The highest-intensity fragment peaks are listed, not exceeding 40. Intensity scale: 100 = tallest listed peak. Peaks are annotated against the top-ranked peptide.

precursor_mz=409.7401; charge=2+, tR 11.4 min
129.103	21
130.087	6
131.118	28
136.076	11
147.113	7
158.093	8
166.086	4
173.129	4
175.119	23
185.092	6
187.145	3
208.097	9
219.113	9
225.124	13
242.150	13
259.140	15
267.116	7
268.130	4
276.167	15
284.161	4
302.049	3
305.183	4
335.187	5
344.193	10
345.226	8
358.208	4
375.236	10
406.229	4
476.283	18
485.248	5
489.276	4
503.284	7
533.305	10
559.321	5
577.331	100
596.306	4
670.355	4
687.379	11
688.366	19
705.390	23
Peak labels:
m/z 175.12: y1 +R
m/z 276.17: y2 +T
m/z 375.24: y3 +V
m/z 476.28: y4 +T
m/z 577.33: y5 +T
m/z 705.39: y6 +Q
m/z 242.15: b2 +IQ
m/z 158.09: y1-NH3
m/z 259.14: y2-NH3
m/z 358.21: y3-NH3
m/z 559.32: y5-H2O
m/z 687.38: y6-H2O
m/z 688.37: y6-NH3
m/z 344.19: y6-H2O^2
m/z 225.12: b2-NH3
Matches: {"IQTTVTR": "99%"}
Elemental formula: C34H63N11O12
Calculated mass: 817.4658 Da
Precursor error: -0.1 ppm
Intensity explained: 61%
Bond coverage: 6 of 6
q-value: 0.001
Observed mass: 817.466 Da

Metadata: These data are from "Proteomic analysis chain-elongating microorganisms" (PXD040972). Conditions of this sample: organism: Clostridium kluyveri-dominated enrichment culture; material: cell pellet; medium: mineral medium. Cleavage enzyme: trypsin. Setup: Q Exactive, HCD.